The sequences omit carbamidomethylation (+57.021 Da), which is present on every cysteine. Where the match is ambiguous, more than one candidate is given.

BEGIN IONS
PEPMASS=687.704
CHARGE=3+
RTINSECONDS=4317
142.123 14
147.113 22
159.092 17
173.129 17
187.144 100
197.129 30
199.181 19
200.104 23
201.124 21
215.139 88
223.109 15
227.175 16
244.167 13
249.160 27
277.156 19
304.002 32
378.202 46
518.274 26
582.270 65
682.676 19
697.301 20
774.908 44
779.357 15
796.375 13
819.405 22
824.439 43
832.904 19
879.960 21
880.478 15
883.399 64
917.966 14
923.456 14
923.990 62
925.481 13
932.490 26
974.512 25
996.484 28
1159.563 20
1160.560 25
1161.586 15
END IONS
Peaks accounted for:
147.113 y1 +K
774.908 y12(2+)
824.439 y13(2+) +V
923.990 y15(2+) +AQ
974.512 y16(2+) +T
215.139 b2 +LT
1161.586 y9-NH3
879.960 y14-NH3(2+)
197.129 b2-H2O
187.144 a2
ID: LTAQVEQLELFQREQTK
Reliability: highly likely
Runners-up: none
Mods: none; Explained intensity: 39%; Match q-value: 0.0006; Protein match: Nuclear mitotic apparatus protein 1 (NUMA1, A0ABI0P0E9); Location: 1532-1548; Taxon: Bos taurus; Order not shown by the fragments: A3-Q4, E6-T16

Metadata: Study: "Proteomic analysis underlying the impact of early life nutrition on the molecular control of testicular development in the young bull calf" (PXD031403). The sample under study is from Bos taurus. The sample: material: testes parenchyma. The protein sample was treated with trypsin for digestion. Which instrument and fragmentation? Q Exactive and HCD.